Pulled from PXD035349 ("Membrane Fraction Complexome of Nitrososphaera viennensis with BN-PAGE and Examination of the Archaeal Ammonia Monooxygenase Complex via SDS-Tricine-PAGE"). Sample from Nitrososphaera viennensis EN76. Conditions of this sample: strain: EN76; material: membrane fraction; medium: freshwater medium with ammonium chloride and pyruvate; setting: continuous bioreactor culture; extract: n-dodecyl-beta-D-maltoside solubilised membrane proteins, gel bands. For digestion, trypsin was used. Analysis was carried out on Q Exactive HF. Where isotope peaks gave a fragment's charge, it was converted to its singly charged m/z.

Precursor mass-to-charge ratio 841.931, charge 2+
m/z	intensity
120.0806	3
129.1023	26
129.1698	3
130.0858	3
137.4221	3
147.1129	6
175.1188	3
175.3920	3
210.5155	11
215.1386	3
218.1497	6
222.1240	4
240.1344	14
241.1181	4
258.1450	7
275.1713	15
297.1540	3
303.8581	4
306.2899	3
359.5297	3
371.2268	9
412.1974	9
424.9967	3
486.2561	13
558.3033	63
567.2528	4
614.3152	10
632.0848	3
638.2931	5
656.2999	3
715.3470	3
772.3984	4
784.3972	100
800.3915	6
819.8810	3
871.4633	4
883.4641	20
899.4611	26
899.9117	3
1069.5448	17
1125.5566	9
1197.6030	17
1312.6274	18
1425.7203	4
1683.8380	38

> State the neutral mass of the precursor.
The expression (m/z − 1.00728) × 2 evaluates to 1681.847 Da.

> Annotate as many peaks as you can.
y1 +K at 147.1129 | y2 +A at 218.1497 | y3 +G at 275.1713 | y5 +PW at 558.3033 | y7 +PE at 784.3972 | y8 +V at 883.4641 | y9 +W at 1069.5448 | y11 +GA at 1197.6030 | y12 +D at 1312.6274 | y13 +I at 1425.7203 | b2 +KE at 258.1450 | b3 +I at 371.2268 | b4 +D at 486.2561 | b6 +GA at 614.3152 | b7 +W at 800.3915 | b8 +V at 899.4611 | b10 +PE at 1125.5566 | y1-H2O at 129.1023 | y1-NH3 at 130.0858 | b2-H2O at 240.1344 | b2-NH3 at 241.1181 | a7 at 772.3984 | a8 at 871.4633 | internal-PWGA at 412.1974 | internal-PEPWG at 567.2528 | internal-PEPWGA at 638.2931

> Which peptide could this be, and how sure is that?
* KEIDGAWVPEPWGAK | 99%

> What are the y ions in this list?
y1, y2, y3, y5, y7, y8, y9, y11, y12 and y13.

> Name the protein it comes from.
ABC uptake transporter, substrate-binding protein (NVIE_024150, A0A060HND3), residues 208 to 222.

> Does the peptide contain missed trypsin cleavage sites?
1 missed, following K1.